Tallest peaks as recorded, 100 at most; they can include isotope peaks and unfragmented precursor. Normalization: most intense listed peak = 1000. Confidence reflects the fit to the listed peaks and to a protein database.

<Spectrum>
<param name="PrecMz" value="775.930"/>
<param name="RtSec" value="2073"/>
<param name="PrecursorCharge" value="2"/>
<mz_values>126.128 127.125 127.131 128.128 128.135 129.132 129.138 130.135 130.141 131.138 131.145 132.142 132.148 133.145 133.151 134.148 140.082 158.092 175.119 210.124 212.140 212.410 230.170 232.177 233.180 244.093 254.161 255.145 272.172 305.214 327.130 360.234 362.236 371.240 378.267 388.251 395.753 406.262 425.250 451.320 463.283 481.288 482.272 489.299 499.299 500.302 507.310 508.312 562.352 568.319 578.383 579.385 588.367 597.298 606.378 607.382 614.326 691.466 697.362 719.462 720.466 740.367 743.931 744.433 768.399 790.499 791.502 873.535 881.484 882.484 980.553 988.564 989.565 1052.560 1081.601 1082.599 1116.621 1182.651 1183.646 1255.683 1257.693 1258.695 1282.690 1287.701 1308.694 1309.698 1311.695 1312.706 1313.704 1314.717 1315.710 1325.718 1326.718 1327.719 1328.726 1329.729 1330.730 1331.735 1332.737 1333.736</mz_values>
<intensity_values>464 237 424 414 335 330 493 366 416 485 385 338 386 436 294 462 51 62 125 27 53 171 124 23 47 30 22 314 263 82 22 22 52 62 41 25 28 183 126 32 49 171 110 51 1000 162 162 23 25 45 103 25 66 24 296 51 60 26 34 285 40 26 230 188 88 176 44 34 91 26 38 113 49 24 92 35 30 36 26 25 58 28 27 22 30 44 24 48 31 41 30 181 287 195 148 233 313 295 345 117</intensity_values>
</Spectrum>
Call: (+304.21)-TTVLAM(+15.99)DQVPR
Match confidence: 0.99
Calculated mass: 1549.8459 Da; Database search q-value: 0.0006; Protein match: proton-translocating NAD(P)(+) transhydrogenase (Nnt, A0A8I6A0P0); Residues: 227-237; Observed mass: 1549.845 Da
What each peak is: 126.128 [tag reporter], 127.125 [tag reporter], 127.131 [tag reporter], 128.128 [tag reporter], 128.135 [tag reporter], 129.132 [tag reporter], 129.138 [tag reporter], 130.135 [tag reporter], 130.141 [tag reporter], 131.138 [tag reporter], 131.145 [tag reporter], 132.142 [tag reporter], 132.148 [tag reporter], 133.145 [tag reporter], 133.151 [tag reporter], 134.148 [tag reporter], 158.092 [y1-17], 175.119 [y1], 244.093 [internal DQ], 254.161 [y2-18], 255.145 [y2-17], 272.172 [y2], 305.214 [cleaved tag], 371.240 [y3], 378.267 [a1], 406.262 [b1], 481.288 [y4-18], 482.272 [y4-17], 489.299 [b2-18], 499.299 [y4], 500.302 [y4 isotope], 507.310 [b2], 508.312 [b2 isotope], 578.383 [a3], 579.385 [a3 isotope], 588.367 [b3-18], 597.298 [y5-17], 606.378 [b3], 607.382 [b3 isotope], 614.326 [y5], 691.466 [a4], 697.362 [y6-64], 719.462 [b4], 720.466 [b4 isotope], 743.931 [parent-64^2], 744.433 [parent-64^2 isotope], 768.399 [y7-64], 790.499 [b5], 791.502 [b5 isotope], 873.535 [b6-64], 881.484 [y8-64], 882.484 [y8-64 isotope], 980.553 [y9-64], 988.564 [b7-64], 989.565 [b7-64 isotope], 1052.560 [b7], 1081.601 [y10-64], 1082.599 [y10-64 isotope], 1116.621 [b8-64]

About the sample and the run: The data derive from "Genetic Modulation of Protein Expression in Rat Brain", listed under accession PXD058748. Species: Rattus norvegicus. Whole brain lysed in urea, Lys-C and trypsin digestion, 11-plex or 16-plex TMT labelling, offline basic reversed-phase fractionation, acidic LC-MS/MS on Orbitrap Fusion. Recorded for this sample: material: whole brain. The protein sample was treated with trypsin for digestion. For these measurements the instrument was Orbitrap Fusion and fragmentation was done by HCD.